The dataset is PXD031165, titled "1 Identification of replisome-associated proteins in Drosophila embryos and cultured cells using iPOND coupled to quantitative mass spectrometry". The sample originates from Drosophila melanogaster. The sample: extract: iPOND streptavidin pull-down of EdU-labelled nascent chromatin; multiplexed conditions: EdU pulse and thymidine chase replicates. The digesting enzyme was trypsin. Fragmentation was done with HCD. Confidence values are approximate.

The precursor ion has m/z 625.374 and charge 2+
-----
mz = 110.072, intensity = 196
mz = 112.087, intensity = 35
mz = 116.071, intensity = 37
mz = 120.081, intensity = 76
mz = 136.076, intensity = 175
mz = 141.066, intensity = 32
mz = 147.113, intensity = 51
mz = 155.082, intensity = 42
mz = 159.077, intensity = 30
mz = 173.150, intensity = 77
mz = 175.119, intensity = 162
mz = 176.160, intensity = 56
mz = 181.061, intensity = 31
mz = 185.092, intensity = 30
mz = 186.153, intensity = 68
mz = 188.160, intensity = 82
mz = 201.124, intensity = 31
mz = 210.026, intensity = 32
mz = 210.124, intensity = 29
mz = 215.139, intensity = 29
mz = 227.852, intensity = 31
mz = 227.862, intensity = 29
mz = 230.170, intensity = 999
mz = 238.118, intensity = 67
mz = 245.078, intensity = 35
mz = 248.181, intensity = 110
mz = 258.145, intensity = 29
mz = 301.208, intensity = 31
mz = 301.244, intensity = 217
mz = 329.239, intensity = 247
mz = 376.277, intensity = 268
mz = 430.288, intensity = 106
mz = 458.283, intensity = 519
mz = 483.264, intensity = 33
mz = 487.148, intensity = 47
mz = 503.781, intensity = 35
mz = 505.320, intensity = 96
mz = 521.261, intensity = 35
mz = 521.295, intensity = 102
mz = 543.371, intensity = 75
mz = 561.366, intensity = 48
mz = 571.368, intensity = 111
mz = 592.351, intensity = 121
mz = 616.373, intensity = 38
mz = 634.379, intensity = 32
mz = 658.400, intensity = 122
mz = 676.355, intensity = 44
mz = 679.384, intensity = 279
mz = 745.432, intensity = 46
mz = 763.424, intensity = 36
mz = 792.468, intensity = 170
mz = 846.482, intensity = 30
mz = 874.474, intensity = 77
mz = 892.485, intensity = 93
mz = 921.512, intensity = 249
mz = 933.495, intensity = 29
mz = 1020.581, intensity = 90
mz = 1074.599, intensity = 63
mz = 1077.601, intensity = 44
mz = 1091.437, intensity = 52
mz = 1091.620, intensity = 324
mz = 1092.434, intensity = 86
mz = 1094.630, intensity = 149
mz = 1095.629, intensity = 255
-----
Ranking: {"[TMT6plex]-VEISSEK[TMT6plex]": "99%"}
Mods: a TMT 6/10/11-plex tag on the N-terminus and a TMT 6/10/11-plex tag on K7
Intensity explained: 54%
Cleavages seen: 6 of 6
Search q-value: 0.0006
Matched peaks: 376.28 (y1), 505.32 (y2), 592.35 (y3), 679.38 (y4), 792.47 (y5), 921.51 (y6), 329.24 (b1), 458.28 (b2), 571.37 (b3), 658.40 (b4), 745.43 (b5), 874.47 (b6), 301.24 (a1), 430.29 (a2), 543.37 (a3), 846.48 (a6), 616.37 (precursor-H2O++), 230.17 (intact tag)